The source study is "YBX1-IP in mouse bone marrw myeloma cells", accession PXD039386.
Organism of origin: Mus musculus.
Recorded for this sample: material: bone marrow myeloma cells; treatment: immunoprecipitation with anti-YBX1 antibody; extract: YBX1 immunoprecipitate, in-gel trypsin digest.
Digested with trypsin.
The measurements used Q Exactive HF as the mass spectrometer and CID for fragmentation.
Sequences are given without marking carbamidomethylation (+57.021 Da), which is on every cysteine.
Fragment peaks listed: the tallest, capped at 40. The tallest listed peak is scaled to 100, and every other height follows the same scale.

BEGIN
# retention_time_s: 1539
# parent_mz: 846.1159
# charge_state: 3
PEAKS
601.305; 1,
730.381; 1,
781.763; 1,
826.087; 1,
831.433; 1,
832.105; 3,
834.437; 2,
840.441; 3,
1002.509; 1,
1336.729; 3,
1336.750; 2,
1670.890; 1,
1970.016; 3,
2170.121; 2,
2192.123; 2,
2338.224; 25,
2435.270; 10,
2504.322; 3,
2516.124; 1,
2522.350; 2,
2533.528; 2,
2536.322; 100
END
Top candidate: TPPASLYHGYLPENGVLRPEPTK (fairly high)
Modified residues: none
Formula: C116H178N30O34
Calculated mass: 2535.3122 Da
Share of listed intensity explained: 88%
Cleavages seen: 7 of 22
Species: Mus musculus
Measured neutral mass: 2535.326 Da
Ions assigned:
2536.32,prec
2338.22,y21
2435.27,y22
1336.73,y12
1970.02,y17
840.44,prec-NH3+++
2192.12,b20
2170.12,y19
730.38,b7